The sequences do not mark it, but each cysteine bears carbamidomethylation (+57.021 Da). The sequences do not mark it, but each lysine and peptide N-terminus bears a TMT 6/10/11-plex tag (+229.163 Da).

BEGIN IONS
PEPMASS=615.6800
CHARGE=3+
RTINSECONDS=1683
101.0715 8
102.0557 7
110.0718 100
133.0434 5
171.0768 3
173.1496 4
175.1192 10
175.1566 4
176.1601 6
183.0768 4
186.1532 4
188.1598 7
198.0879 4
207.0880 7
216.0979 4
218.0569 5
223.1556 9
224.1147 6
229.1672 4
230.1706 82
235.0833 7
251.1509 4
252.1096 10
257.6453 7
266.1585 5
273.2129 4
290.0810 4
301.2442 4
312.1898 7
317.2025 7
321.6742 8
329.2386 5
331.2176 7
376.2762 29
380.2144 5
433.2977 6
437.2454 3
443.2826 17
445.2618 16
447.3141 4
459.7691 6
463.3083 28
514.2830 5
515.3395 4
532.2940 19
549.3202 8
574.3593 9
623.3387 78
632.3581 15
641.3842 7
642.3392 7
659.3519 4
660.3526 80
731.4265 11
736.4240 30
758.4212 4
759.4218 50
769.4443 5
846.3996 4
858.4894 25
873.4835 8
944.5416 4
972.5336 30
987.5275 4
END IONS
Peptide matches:
1) SQSQVVNHICSK	high, 90%
Elemental formula: C72[13C]8H135N21[15N]2O24S | Monoisotopic mass: 1843.9980 Da | Explained intensity: 77% | Backbone bonds with an ion: 11 of 11 | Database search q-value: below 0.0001 | Organism: Mus musculus | Observed mass: 1844.018 Da
Annotation:
* 101.0715 = Imm-Q
* 110.0718 = Imm-H
* 133.0434 = Imm-C(cam)
* 198.0879 = internal-QS-H2O
* 216.0979 = internal-QS
* 223.1556 = y2-H2O++
* 224.1147 = internal-NH-CO
* 230.1706 = cleaved tag
* 251.1509 = internal-HI
* 252.1096 = internal-NH
* 317.2025 = b1
* 376.2762 = y1
* 437.2454 = y5++
* 445.2618 = b2
* 463.3083 = y2
* 514.2830 = b3-H2O
* 532.2940 = b3
* 623.3387 = y3
* 632.3581 = a4
* 642.3392 = b4-H2O
* 660.3526 = b4
* 731.4265 = a5
* 736.4240 = y4
* 759.4218 = b5
* 858.4894 = b6
* 873.4835 = y5
* 944.5416 = a7
* 972.5336 = b7
* 987.5275 = y6

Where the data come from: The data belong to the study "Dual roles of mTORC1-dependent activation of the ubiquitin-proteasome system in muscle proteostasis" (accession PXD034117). Biological source: Mus musculus. Recorded for this sample: material: skeletal muscle. Cleaved with trypsin. MS instrument: Q Exactive HF.